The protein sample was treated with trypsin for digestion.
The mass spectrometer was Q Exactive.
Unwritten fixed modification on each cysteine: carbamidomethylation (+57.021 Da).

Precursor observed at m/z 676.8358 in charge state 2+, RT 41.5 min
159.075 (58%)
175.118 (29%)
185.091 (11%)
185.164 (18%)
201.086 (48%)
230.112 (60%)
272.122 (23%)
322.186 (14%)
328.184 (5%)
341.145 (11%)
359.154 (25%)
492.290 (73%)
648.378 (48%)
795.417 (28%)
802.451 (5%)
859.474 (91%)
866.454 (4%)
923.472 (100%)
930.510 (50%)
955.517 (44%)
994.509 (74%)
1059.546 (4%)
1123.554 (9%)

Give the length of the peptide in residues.
The peptide is 14 residues long.

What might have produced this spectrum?
- SAAEAGAM[Oxidation]GVGLFR [near certain]

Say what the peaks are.
175.118 [y1]; 322.186 [y2]; 492.290 [y4]; 648.378 [y6]; 795.417 [y7]; 866.454 [y8]; 923.472 [y9]; 994.509 [y10]; 1123.554 [y11]; 159.075 [b2]; 230.112 [b3]; 359.154 [b4]; 802.451 [y8-CH4SO]; 859.474 [y9-CH4SO]; 930.510 [y10-CH4SO]; 1059.546 [y11-CH4SO]; 341.145 [b4-H2O]; 201.086 [AE internal]; 272.122 [AAE internal]

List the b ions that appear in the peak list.
b2, b3 and b4.